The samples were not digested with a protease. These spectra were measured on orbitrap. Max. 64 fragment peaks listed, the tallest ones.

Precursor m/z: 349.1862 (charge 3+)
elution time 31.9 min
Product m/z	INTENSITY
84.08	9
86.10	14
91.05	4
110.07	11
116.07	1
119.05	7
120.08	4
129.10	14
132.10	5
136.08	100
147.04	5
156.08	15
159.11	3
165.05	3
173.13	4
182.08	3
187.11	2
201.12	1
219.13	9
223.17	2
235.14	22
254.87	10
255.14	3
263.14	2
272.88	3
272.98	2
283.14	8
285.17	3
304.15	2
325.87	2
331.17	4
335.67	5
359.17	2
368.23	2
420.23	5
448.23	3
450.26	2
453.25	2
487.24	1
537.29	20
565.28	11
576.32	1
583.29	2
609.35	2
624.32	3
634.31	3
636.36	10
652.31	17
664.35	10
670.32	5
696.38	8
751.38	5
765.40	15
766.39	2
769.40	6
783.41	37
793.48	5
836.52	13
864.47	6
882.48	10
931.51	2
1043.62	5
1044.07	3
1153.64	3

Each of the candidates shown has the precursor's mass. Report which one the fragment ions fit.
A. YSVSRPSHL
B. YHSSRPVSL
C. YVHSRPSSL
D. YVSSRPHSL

Answer D: YVSSRPHSL.

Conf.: firm
Fragment annotation: {"L/I immonium": 86.10, "H immonium": 110.07, "y1": 132.10, "Y immonium": 136.08, "internal VS-CO": 159.11, "internal VS": 187.11, "y2-H2O": 201.12, "y2": 219.13, "a2": 235.14, "b2": 263.14, "internal SSR": 331.17, "y4": 453.25, "y5": 609.35, "y6": 696.38, "y7-H2O": 765.40, "y7-NH3": 766.39, "y7": 783.41, "y8-H2O": 864.47, "y8": 882.48}